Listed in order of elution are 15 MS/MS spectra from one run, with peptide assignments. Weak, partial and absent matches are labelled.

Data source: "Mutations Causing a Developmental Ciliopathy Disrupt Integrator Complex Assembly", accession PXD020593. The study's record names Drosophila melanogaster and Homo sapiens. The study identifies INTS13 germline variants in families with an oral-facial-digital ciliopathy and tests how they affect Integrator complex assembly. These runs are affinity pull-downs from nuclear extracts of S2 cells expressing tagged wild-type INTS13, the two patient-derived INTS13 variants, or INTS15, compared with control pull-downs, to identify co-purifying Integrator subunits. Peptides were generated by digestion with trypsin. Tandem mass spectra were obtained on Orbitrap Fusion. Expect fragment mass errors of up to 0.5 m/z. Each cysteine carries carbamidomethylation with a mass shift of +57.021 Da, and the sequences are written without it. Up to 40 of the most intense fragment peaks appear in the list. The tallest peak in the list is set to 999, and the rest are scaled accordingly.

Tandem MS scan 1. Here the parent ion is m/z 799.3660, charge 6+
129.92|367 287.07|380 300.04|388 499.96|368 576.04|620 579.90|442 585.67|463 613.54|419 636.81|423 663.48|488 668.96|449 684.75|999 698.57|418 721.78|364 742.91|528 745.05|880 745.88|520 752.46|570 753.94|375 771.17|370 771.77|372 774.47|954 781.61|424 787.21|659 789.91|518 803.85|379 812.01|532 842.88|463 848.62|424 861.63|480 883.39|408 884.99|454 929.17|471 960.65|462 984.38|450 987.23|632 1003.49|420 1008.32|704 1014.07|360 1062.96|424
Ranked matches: not identified

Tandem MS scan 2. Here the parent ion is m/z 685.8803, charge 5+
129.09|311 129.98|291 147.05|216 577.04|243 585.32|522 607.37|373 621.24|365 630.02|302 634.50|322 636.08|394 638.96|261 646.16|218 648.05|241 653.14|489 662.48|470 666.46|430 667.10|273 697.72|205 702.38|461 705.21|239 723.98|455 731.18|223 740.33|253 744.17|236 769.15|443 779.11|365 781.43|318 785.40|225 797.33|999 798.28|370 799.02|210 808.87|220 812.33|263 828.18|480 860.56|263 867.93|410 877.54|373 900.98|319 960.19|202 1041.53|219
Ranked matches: unassigned

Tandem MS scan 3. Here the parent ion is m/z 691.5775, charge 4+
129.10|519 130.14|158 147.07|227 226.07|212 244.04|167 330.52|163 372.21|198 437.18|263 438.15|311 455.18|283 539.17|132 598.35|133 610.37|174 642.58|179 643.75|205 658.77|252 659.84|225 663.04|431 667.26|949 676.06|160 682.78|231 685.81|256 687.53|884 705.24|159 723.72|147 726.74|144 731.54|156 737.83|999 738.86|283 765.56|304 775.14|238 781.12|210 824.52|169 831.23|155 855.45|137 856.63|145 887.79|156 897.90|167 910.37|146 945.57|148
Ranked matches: none found

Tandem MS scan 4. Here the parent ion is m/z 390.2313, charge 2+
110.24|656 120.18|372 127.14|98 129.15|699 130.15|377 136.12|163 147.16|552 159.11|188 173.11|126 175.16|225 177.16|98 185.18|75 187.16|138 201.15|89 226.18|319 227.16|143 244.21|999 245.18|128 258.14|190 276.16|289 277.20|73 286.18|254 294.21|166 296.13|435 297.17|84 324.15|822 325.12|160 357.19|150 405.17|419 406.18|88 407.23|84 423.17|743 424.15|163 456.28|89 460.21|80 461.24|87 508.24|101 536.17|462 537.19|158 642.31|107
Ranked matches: no reliable match

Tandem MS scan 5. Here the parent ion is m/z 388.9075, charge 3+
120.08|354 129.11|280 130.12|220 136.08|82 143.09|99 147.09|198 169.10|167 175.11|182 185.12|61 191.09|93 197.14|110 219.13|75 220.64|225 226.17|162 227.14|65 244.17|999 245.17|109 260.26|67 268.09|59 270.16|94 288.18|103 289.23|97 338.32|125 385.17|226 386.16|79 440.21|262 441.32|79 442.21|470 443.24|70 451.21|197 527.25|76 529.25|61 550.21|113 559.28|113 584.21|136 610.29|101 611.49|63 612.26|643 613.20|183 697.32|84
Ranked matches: no confident match

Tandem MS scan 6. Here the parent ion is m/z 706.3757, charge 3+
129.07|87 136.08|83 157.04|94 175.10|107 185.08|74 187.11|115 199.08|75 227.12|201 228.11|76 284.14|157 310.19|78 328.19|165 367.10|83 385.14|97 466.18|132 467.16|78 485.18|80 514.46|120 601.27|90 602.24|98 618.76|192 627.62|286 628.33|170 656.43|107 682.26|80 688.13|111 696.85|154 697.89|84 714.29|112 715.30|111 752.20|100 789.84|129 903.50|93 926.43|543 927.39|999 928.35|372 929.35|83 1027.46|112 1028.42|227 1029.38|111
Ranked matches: unassigned

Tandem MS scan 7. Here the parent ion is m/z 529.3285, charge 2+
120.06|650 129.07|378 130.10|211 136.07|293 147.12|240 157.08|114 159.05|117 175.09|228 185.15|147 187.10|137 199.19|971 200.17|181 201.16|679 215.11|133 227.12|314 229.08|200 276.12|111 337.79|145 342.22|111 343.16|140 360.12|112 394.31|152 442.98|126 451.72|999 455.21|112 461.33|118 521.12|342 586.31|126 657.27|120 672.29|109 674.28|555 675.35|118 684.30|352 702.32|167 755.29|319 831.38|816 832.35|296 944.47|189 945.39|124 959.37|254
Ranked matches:
1. IIEETLLVK, probability 90%
Modifications: none
Calculated monoisotopic mass: 1056.6431 Da
Cleavages seen: 5 of 8
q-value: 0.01
Source protein: Actin-related protein 2/3 complex subunit 2 (Arpc2, Q9VIM5)
Protein positions: 10-18
Protein's organism: Drosophila melanogaster
Order not shown by the fragments: E4-T5, L6-V8
Ion assignments: 199.19 (a2), 831.38 (y7), 129.07 (y1-H2O), 521.12 (precursor-NH3++), 227.12 (b2), 832.35 (y7 isotope), 147.12 (y1), 229.08 (y2-NH3), 944.47 (y8), 702.32 (y6), 586.31 (b5), 945.39 (y8 isotope), 455.21 (y4-NH3), 342.22 (y3-NH3)

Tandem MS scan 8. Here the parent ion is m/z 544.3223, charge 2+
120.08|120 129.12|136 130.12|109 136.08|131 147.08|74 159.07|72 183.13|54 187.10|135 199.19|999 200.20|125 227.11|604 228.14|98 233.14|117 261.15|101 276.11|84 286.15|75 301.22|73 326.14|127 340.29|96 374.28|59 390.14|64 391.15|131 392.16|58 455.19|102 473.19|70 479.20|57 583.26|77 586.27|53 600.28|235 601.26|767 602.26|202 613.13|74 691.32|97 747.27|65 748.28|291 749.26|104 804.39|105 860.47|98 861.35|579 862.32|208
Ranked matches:
1. LLLGLTSADGK, probability 80%
Ion assignments: 199.19 (a2), 227.11 (b2), 861.35 (y9), 748.28 (y8), 862.32 (y9 isotope), 129.12 (y1-H2O), 187.10 (y2-NH3), 749.26 (y8 isotope), 691.32 (y7), 340.29 (b3), 147.08 (y1), 301.22 (y3-H2O), 390.14 (y4)

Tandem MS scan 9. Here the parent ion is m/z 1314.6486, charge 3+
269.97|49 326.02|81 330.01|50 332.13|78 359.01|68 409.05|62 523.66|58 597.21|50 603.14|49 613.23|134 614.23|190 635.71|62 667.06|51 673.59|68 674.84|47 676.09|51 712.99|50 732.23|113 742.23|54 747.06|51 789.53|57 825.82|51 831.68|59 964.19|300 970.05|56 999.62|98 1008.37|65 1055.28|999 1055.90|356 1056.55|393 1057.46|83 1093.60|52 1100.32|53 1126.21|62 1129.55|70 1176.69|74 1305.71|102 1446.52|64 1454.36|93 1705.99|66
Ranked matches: no reliable match

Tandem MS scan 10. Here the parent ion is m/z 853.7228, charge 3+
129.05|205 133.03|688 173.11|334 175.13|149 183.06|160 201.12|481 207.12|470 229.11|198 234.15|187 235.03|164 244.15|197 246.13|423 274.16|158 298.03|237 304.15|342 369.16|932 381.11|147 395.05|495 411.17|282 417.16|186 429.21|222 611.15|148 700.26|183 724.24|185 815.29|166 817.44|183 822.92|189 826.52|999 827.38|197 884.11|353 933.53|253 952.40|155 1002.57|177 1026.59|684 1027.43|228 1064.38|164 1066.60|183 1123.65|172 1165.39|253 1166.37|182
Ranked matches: not identified

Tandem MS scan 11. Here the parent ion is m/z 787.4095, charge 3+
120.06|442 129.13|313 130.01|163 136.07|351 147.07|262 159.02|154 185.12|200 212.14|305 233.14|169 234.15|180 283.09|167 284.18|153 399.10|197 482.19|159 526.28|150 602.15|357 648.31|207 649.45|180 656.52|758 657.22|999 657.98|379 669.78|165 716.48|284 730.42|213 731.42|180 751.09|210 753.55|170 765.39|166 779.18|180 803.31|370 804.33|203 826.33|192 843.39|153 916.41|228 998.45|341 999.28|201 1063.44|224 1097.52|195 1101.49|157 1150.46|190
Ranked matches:
1. WRDPNLSEVISFLSNPSSAIK, probability 99%
Modifications: none
Calculated monoisotopic mass: 2359.2172 Da
Cleavages seen: 9 of 20
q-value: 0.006
Order not shown by the fragments: W1-E8, P16-I20
Ion assignments: 120.06 (immonium F), 803.31 (y8), 602.15 (y6), 998.45 (b8), 129.13 (y1-H2O), 716.48 (y7), 147.07 (y1), 916.41 (y9), 1063.44 (y10), 804.33 (y8 isotope), 999.28 (b8 isotope), 1097.52 (b9), 1150.46 (y11), 779.18 (b13++), 765.39 (b6-NH3), 159.02 (immonium W)

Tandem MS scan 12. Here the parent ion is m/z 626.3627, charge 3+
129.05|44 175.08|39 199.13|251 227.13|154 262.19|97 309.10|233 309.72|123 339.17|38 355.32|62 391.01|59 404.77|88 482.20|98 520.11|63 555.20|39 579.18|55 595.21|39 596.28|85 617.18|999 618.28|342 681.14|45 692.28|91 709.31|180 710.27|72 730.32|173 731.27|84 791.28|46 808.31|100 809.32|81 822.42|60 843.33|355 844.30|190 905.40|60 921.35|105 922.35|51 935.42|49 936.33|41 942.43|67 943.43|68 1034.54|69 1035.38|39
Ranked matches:
1. LLPVGLDNLVLIPEESR, probability 99%
Modifications: none
Calculated monoisotopic mass: 1876.0670 Da
Cleavages seen: 10 of 16
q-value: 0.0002
Source protein: Protein hu-li tai shao (hts, Q02645)
Protein positions: 304-320
Protein's organism: Drosophila melanogaster
Order not shown by the fragments: P3-N8
Ion assignments: 617.18 (y5), 843.33 (y7), 618.28 (y5 isotope), 199.13 (a2), 309.10 (y5++), 844.30 (y7 isotope), 730.32 (y6), 227.13 (b2), 808.31 (b15++), 262.19 (y2), 731.27 (y6 isotope), 1034.54 (b10), 942.43 (y8), 520.11 (y4), 822.42 (b8), 391.01 (y3), 935.42 (b9), 1035.38 (b10 isotope), 175.08 (y1)

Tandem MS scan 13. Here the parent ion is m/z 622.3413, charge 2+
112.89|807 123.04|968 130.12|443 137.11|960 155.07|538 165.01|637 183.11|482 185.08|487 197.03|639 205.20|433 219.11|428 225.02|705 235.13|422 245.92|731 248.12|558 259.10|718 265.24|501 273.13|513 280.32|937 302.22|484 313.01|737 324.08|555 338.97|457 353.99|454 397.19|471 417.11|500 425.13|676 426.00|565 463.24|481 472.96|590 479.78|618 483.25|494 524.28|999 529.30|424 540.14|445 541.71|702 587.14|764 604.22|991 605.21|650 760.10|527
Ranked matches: none found

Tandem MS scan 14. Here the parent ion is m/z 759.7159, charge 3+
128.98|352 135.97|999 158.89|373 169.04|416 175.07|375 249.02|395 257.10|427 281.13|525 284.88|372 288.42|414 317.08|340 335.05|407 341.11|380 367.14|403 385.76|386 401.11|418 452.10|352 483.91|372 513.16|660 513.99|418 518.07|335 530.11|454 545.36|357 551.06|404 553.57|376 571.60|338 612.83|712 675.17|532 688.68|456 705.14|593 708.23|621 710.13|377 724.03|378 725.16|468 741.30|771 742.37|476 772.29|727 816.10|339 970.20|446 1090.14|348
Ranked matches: no confident match

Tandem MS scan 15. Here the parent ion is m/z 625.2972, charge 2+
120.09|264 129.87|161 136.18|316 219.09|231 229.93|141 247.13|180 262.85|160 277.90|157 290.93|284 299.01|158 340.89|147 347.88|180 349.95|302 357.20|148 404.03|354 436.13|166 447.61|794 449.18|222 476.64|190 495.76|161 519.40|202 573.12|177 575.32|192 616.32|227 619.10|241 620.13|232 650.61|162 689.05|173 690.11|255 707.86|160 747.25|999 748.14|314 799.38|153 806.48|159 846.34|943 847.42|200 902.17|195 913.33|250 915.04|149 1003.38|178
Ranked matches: no reliable match